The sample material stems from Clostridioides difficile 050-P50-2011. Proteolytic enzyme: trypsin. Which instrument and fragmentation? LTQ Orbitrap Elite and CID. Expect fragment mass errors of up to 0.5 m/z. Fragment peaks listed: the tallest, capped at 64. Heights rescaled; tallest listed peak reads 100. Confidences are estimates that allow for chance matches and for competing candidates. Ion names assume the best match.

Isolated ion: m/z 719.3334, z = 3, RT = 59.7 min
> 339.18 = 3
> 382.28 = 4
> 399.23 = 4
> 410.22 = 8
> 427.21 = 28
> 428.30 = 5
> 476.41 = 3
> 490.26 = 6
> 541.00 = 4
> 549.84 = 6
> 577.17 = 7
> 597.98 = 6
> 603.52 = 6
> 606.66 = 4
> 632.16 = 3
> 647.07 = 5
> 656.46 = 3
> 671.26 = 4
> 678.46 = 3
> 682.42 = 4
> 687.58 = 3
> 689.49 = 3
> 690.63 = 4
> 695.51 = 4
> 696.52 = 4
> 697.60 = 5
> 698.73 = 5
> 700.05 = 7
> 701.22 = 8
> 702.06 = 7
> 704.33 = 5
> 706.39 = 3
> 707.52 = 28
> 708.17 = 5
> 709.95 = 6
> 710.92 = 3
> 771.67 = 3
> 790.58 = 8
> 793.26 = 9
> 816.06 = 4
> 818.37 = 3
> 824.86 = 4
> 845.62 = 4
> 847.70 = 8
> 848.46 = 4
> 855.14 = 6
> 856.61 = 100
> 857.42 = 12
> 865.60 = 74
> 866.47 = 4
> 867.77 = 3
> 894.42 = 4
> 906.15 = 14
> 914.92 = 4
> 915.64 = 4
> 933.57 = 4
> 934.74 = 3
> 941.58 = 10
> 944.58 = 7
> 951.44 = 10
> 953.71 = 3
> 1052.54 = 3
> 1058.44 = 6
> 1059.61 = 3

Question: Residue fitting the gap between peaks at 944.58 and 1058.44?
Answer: Gap: 113.86 | Match: asparagine (N) | Residue mass: 114.04

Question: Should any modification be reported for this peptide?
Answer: No.

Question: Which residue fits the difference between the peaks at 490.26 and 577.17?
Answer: For a gap of 86.91, the match is serine (S), with residue mass 87.03.

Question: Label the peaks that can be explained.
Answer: {"y_4": 490.26, "y_5": 577.17, "y_7": 793.26, "y_8": 894.42, "y_9": 951.44, "y_10++": 549.84, "y_12++": 656.46, "y_16++": 865.60, "y_17++": 914.92, "b_5": 427.21, "b_7": 671.26, "b_10": 944.58, "b_11": 1058.44, "b_16++": 790.58, "y_16-H2O++": 856.61, "y_17-H2O++": 906.15, "b_5-NH3": 410.22, "b_5 13C": 428.30, "b_11 13C": 1059.61}

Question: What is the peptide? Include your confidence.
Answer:
- AGAQVPFSSVNFGTDTSEEGR: high

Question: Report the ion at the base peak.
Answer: m/z 856.61 is due to y_16-H2O++, that is, the last 16 residues (PFSSVNFGTDTSEEGR), charge 2+ after loss of water.

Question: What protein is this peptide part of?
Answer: Anaerobic ribonucleoside triphosphate reductase (nrdD, A0AB74R8P0), residues 352 to 372; it is shared, with other genes numbering 1.

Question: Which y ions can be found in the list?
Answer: y4, y5, y7, y8, y9, y10, y12, y16 and y17.

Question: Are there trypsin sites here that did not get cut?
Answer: Missed cleavages: none.